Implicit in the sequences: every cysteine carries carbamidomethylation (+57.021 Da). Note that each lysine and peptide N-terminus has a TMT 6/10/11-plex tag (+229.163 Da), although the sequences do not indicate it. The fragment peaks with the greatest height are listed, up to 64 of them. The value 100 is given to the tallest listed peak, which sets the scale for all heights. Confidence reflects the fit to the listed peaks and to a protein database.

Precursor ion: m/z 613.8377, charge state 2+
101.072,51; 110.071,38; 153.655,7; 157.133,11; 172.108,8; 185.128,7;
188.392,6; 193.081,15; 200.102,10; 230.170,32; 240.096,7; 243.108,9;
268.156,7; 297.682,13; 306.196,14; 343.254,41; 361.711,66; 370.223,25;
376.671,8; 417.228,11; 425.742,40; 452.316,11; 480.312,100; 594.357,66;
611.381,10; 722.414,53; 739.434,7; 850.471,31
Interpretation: LHNQQALSS 99%
Formula: C49[13C]4H88N15[15N]O17; Mass error: -0.8 ppm; Matched intensity: 85%; Protein's organism: Homo sapiens; Termini: one end was not made by the enzyme; Stretches of unproven order: A6-L7
Ion assignments: 480.312 b(2), 594.357 b(3), 361.711 b(4)++, 722.414 b(4), 101.072 Q immonium, 343.254 b(1), 425.742 b(5)++, 110.071 H immonium, 230.170 whole tag, 850.471 b(5), 193.081 y(2), 417.228 b(5)-NH3++, 157.133 internal-AL-CO, 452.316 a(2), 200.102 internal-QA, 243.108 internal-NQ, 172.108 internal-QA-CO, 185.128 internal-AL

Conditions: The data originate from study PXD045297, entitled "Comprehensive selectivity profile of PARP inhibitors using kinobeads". Biological source: Homo sapiens. Experimental condition: material: lysate mix of HEK293, K-562, HepG2 cells and placenta; method: kinobeads pull-down, TMT labelled. The sample was digested using trypsin.